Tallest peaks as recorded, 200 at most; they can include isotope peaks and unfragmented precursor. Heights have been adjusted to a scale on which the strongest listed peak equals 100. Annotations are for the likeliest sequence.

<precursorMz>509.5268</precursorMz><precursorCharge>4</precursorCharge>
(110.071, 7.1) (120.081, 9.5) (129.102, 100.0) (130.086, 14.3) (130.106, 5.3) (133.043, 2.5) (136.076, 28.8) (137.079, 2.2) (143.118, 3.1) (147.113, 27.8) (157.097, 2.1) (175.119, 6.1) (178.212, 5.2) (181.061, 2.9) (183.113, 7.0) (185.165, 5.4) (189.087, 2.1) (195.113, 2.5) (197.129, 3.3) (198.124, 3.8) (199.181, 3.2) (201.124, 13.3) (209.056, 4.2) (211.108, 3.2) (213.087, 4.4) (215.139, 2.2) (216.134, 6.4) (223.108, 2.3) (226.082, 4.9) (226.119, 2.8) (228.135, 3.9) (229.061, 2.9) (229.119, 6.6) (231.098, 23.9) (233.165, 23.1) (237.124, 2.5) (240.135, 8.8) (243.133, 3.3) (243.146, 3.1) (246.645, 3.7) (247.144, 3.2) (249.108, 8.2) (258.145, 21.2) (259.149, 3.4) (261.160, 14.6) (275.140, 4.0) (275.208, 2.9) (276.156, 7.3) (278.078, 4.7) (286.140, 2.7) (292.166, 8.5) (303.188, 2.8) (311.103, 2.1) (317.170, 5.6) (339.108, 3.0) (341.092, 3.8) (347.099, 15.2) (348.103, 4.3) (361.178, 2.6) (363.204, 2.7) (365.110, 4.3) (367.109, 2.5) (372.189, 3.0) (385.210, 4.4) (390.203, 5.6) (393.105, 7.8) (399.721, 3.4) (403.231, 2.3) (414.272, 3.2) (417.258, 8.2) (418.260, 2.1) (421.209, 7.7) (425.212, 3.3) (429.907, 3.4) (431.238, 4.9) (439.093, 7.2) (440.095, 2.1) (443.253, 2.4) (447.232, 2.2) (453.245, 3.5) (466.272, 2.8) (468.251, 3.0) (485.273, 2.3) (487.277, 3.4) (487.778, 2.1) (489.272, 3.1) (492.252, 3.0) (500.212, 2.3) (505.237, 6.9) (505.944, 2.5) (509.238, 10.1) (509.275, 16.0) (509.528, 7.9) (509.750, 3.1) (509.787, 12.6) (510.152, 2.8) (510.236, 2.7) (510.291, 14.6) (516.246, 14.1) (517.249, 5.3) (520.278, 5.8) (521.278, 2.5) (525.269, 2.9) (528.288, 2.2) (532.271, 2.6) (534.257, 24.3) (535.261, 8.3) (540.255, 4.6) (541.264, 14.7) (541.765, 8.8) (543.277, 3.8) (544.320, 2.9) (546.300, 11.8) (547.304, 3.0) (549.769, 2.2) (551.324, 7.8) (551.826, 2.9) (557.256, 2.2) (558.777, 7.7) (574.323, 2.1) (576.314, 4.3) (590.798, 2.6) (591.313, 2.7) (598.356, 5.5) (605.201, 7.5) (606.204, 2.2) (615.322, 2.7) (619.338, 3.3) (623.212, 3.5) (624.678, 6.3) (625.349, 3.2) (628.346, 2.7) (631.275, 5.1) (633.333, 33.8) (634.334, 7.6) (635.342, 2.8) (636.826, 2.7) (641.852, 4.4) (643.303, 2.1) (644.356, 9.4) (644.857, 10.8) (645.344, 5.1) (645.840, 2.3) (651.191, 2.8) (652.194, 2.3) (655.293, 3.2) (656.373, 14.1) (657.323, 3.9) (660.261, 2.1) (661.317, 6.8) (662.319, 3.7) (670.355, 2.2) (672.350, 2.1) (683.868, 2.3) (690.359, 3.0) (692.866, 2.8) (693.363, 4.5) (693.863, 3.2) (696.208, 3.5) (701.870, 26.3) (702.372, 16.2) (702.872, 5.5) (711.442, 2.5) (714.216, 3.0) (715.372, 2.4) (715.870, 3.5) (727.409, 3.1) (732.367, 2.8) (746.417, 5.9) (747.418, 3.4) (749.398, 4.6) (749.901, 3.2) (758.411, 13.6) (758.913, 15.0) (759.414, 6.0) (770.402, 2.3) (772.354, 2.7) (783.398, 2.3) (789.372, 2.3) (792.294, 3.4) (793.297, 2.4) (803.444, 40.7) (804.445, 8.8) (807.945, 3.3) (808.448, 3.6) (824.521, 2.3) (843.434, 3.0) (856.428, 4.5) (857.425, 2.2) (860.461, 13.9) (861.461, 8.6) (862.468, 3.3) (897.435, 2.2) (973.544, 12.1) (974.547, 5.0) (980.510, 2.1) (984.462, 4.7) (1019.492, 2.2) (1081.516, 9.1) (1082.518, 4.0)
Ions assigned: nothing assigned
Candidates, best first: unassigned
Observed mass: 2034.078 Da

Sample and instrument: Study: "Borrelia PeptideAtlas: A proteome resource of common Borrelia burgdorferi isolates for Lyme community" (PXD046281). The sample originates from Borreliella burgdorferi. Conditions of this sample: run type: fraction series; strain: B31-5A4; extract: total proteome, high pH reversed-phase fractionation; fraction: fraction 4.